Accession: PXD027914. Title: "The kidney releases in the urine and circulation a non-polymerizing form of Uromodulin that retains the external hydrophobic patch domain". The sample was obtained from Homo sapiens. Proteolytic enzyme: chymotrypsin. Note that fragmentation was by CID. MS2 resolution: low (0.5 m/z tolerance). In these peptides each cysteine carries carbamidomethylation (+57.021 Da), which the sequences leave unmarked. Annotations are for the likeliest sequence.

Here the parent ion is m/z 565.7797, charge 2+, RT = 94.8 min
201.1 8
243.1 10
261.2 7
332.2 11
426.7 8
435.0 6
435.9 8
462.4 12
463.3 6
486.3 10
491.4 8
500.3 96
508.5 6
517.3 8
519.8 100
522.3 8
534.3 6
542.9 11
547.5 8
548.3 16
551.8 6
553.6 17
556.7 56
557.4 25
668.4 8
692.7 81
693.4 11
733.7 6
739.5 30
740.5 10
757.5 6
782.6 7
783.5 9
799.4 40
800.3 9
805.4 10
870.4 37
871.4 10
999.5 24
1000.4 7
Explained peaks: 243.1: y2-18, 261.2: y2, 332.2: y3, 435.9: b8^2, 500.3: b9^2, 508.5: y9^2, 534.3: y5, 556.7: precursor-18^2, 668.4: b6, 799.4: b7, 800.3: b7 M+1, 805.4: y7, 870.4: b8, 871.4: b8 M+1, 999.5: b9, 1000.4: b9 M+1
Peptide candidates:
#1 DPLDRAMAEL [99%]
Elemental formula: C47H79N13O17S
Share of listed intensity explained: 45%
Cleavages seen: 7 of 9
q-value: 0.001
Protein's organism: Homo sapiens
Precursor neutral mass: 1129.545 Da